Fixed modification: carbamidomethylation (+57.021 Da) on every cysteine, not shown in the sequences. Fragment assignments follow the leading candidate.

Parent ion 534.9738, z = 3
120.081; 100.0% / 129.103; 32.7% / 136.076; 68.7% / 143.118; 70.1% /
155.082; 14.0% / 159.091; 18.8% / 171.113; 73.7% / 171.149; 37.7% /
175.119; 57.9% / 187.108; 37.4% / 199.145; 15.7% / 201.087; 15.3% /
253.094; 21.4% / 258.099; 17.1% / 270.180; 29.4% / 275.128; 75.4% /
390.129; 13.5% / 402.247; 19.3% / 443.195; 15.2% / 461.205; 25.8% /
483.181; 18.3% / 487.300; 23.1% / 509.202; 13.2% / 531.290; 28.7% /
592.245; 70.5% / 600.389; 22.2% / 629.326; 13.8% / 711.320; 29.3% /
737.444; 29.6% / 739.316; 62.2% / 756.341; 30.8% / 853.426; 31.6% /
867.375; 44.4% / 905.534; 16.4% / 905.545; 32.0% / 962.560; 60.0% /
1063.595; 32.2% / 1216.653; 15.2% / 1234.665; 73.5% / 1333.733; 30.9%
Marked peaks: 175.119 is y1, 487.300 is y5, 600.389 is y6, 737.444 is y7, 905.534 is y9, 962.560 is y10, 1063.595 is y11, 1234.665 is y13, 1333.733 is y14, 171.113 is b2, 270.180 is b3, 1216.653 is y13-H2O, 143.118 is a2
Proposed sequence: AVVVGNTGPAHLAAAVR
Match confidence: 99%
Explained intensity: 37%
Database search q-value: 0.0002
Protein match: ADP-heptose--LPS heptosyltransferase 2 (rfaF, A0ABY3YXF3)
Observed mass: 1601.900 Da
Order not fixed by the main ion series: A1-V2, G5-N6, P9-A10, A13-V16

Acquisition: Material from Streptomyces rimosus subsp. rimosus was analysed. Sample details: material: cells. The proteins had been digested by trypsin. Spectra were acquired on Q Exactive HF. Charge deconvolution was applied to those fragments whose charge was readable.